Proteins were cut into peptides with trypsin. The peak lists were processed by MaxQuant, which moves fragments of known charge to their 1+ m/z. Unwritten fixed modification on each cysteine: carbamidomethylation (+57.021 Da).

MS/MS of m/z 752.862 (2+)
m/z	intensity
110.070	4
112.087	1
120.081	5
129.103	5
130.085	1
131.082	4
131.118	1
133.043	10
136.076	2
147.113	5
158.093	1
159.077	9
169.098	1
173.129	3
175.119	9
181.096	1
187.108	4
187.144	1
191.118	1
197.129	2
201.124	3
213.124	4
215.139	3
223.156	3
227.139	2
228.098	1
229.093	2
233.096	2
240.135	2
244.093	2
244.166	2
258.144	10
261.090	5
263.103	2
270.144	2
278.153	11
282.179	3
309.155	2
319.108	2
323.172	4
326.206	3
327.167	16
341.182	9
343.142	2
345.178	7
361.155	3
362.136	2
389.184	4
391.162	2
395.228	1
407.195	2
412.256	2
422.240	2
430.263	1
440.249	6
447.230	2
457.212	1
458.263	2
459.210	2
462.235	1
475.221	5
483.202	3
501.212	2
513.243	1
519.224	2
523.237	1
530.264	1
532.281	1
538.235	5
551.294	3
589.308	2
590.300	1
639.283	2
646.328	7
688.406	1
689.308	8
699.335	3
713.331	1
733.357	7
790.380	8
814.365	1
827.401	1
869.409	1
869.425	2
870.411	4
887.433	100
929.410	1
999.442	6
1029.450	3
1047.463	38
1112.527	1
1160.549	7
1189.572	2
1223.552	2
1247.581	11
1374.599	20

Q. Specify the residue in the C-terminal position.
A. Arginine (R)

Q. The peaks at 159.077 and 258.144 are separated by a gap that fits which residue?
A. For a gap of 99.067, the match is valine (V), with residue mass 99.068.

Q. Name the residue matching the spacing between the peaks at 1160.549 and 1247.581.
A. The gap amounts to 87.032; the matching residue is serine (S) at residue mass 87.032.

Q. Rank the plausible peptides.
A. SAVSLCPGSGGGGAATR
Est. probability: 0.99

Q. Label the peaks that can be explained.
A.
m/z 112.09: imm R-NH3
m/z 131.08: a2
m/z 133.04: imm C(cam)
m/z 158.09: y1-NH3
m/z 159.08: b2
m/z 169.10: VS-H2O internal
m/z 173.13: SL-CO internal
m/z 175.12: y1
m/z 187.11: VS internal
m/z 201.12: SL internal
m/z 229.09: GGGG internal
m/z 240.14: b3-H2O
m/z 258.14: b3
m/z 327.17: b4-H2O
m/z 343.14: SLC-H2O internal
m/z 345.18: b4
m/z 361.16: SLC internal
m/z 430.26: a5
m/z 440.25: b5-H2O
m/z 458.26: b5
m/z 532.28: y6
m/z 589.31: y7
m/z 646.33: y8
m/z 733.36: y9
m/z 790.38: y10
m/z 869.43: y11-H2O
m/z 870.41: y11-NH3
m/z 887.43: y11
m/z 1029.45: y12-H2O
m/z 1047.46: y12
m/z 1160.55: y13
m/z 1247.58: y14

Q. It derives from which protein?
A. Shootin-1 (LOC118270245, A0A9R0D6K1, Spodoptera frugiperda), residues 24 to 40.

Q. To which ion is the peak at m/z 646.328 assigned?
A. You are looking at y8 at m/z 646.328, which corresponds to the last 8 residues (GGGGAATR), charge 1+.